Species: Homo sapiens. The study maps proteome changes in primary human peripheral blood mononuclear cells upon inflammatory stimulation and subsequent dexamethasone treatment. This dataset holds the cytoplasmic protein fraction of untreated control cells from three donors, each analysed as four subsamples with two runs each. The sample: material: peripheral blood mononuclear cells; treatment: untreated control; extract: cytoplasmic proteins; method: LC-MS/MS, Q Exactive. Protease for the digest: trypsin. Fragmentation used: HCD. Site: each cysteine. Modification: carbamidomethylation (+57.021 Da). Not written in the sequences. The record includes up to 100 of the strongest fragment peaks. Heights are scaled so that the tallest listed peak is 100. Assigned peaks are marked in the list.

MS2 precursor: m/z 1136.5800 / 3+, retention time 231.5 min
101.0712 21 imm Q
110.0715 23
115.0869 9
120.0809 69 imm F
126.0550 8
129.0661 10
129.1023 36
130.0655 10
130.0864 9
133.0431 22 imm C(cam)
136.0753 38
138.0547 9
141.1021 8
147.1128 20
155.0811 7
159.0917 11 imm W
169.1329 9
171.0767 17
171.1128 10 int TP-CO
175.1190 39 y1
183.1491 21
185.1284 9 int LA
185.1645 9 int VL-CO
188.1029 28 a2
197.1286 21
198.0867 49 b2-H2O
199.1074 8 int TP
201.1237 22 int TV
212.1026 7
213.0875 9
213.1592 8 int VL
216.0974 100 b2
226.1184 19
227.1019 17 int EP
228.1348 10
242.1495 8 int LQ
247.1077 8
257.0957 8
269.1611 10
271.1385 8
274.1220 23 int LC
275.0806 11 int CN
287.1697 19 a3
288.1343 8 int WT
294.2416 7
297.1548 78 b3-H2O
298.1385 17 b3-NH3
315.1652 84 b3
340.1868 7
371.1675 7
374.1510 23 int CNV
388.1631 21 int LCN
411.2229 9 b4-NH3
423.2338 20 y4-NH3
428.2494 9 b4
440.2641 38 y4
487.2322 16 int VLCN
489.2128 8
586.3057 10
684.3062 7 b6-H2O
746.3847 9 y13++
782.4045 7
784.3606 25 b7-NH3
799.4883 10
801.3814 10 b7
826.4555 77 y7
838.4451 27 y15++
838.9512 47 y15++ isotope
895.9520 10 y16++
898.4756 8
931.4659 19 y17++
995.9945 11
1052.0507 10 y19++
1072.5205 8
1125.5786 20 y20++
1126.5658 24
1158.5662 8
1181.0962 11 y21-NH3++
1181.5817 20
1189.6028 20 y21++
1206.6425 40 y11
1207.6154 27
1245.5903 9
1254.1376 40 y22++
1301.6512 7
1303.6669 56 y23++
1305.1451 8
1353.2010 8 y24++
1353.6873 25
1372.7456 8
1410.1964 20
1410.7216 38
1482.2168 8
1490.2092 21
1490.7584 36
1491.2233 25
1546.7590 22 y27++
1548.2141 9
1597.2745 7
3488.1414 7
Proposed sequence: NTVLCNVVEQFLQADLAREPPADVWTPPAR picked at isotope +1
Match confidence: 90%
Modifications: only the fixed ones; Share of listed intensity explained: 64%; Bonds covered: 17 of 29; Source protein: E3 ubiquitin/ISG15 ligase TRIM25 (TRIM25, Q14258); Protein positions: 66-95; Measured neutral mass: 3406.718 Da (M+1 peak)